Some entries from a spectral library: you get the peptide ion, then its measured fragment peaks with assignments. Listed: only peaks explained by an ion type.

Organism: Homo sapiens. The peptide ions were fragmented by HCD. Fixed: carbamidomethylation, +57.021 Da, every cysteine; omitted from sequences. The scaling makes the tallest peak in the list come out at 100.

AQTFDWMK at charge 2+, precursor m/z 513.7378
-----
1) (120.081 9) imm F
2) (129.102 11) y1-H2O
3) (130.086 10) y1-NH3
4) (147.112 19) y1
5) (159.091 17) imm W
6) (172.107 5) a2
7) (183.076 43) b2-NH3
8) (200.102 42) b2
9) (221.127 4) internal-TF-CO
10) (249.122 6) internal-TF
11) (278.152 20) y2
12) (302.112 6) internal-DW
13) (364.147 22) internal-TFD
14) (449.178 6) internal-FDW
15) (464.231 28) y3
16) (469.213 11) y7-H2O^2
17) (550.226 12) internal-TFDW
18) (579.257 27) y4
19) (726.326 25) y5
20) (809.358 5) y6-H2O
21) (827.372 100) y6
22) (938.408 20) y7-NH3
-----
Chance of being right: 99%

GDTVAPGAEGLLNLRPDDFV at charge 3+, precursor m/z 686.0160
-----
1) (155.082 33) internal-PG
2) (173.129 32) internal-TV-CO
3) (201.124 31) internal-TV
4) (226.119 44) internal-APG
5) (256.092 67) b3-H2O
6) (274.104 68) b3
7) (328.113 23) internal-PDD
8) (355.161 90) b4-H2O
9) (373.173 22) b4
10) (426.198 37) b5-H2O
11) (444.209 24) b5
12) (592.259 29) y5
13) (748.366 56) y6
14) (806.920 64) y15^2
15) (842.431 23) y16^2
16) (861.444 36) y7
17) (975.489 100) y8
18) (1088.575 67) y9
19) (1258.683 40) y11
20) (1387.717 21) y12
21) (1515.794 22) y14
-----
Chance of being right: 99%

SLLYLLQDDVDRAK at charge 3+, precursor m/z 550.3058
-----
1) (101.072 6) imm Q
2) (129.103 8) y1-H2O
3) (130.087 4) y1-NH3
4) (136.076 28) imm Y
5) (147.114 8) y1
6) (173.129 100) a2
7) (199.182 7) internal-LL-CO
8) (201.124 42) b2
9) (227.177 4) internal-LL
10) (244.094 6) internal-QD
11) (249.161 32) internal-LY-CO
12) (277.156 30) internal-LY
13) (314.209 6) b3
14) (374.253 7) y3
15) (390.241 11) internal-LLY
16) (465.223 5) y8-NH3^2
17) (473.736 6) y8^2
18) (530.278 15) y9^2
19) (586.820 18) y10^2
20) (588.351 6) y5
21) (668.352 18) y11^2
22) (703.375 8) y6
23) (724.895 20) y12^2
24) (818.403 18) y7
25) (929.435 5) y8-NH3
26) (946.462 17) y8
27) (1059.548 14) y9
28) (1172.634 6) y10
-----
Chance of being right: 99%

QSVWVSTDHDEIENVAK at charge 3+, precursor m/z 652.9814
-----
1) (147.113 39) y1
2) (159.092 76) imm W
3) (198.087 22) b2-H2O
4) (218.150 36) y2
5) (253.092 11) internal-DH
6) (258.159 27) internal-VW-CO
7) (286.156 20) internal-VW
8) (297.155 24) b3-H2O
9) (484.219 42) b4-NH3
10) (633.774 11) b11-H2O^2
11) (646.976 78) p-H2O^3
12) (673.384 11) y6
13) (679.315 100) y12^2
14) (728.845 79) y13^2
15) (802.427 11) y7
16) (812.360 10) b14-NH3^2
17) (821.880 43) y14^2
18) (871.423 24) y15^2
19) (917.454 26) y8
-----
Chance of being right: 99%